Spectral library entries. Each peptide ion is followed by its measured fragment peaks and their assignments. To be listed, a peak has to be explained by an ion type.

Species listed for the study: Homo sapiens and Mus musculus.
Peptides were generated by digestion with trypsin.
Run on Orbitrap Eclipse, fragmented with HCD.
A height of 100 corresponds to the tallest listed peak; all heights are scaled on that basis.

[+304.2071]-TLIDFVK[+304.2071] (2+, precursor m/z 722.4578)
120.081	6	imm F
263.103	3	internal DF
305.214	36	cleaved tag
342.202	5	internal LID
376.187	3	internal IDF
378.267	10	a1
406.262	63	b1
451.320	77	y1
491.352	11	a2
501.336	11	b2-H2O
519.346	59	b2
550.388	25	y2
604.435	11	a3
632.430	33	b3
697.456	48	y3
729.447	3	b4-H2O
747.457	100	b4
812.483	32	y4
866.530	17	a5
894.525	52	b5
925.567	14	y5
965.597	9	a6
993.592	31	b6
1038.651	14	y6
Probability: 99%

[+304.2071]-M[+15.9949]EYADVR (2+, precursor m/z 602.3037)
136.076	3	imm Y
158.092	6	y1-NH3
175.119	25	y1
257.161	7	y2-NH3
274.187	100	y2
305.215	5	cleaved tag
517.294	4	b2-CH4SO
570.304	15	prec-CH4SO++
581.292	3	b2
623.315	5	y5
680.358	4	b3-CH4SO
751.394	3	b4-CH4SO
752.358	3	y6
866.421	24	b5-CH4SO
930.419	3	b5
Probability: 98%

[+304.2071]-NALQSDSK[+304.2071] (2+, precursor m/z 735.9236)
242.150	10	internal LQ
305.214	71	cleaved tag
391.262	16	a1
419.257	89	b1
451.320	43	y1
462.299	34	a2
490.295	100	b2
538.352	96	y2
575.383	19	a3
603.379	66	b3
653.379	20	y3
703.443	10	a4
727.411	9	prec-NH3++
731.437	50	b4
740.411	49	y4
818.468	12	b5
851.443	15	y5-NH3
868.470	29	y5
916.469	9	b6-NH3
933.496	62	b6
981.552	17	y6
1020.527	19	b7
1052.588	15	y7
Probability: 99%

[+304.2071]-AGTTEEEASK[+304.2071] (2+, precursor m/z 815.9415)
305.214	100	cleaved tag
348.256	47	a1
376.251	96	b1
433.273	42	b2
451.320	76	y1
506.325	18	a3
516.308	10	b3-H2O
534.320	53	b3
538.352	62	y2
609.389	74	y3
635.367	32	b4
736.416	25	a5
738.431	38	y4
764.410	49	b5
865.458	20	a6
867.472	34	y5
893.452	63	b6
994.501	26	a7
996.516	22	y6
1022.495	88	b7
1093.531	53	b8
1097.567	24	y7
1162.558	13	b9-H2O
1180.568	11	b9
1237.621	10	y9-H2O
1255.632	33	y9
Probability: 99%

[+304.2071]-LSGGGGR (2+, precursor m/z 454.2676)
158.092	82	y1-NH3
175.119	100	y1
215.113	24	y2-NH3
232.140	24	y2
272.135	19	y3-NH3
305.214	64	cleaved tag
329.156	20	y4-NH3
346.183	12	y4
386.178	19	y5-NH3
390.303	20	a1
403.204	17	y5
418.298	38	b1
473.210	38	y6-NH3
490.236	26	y6
505.330	11	b2
562.350	13	b3
619.372	18	b4
676.391	11	b5
Probability: 99%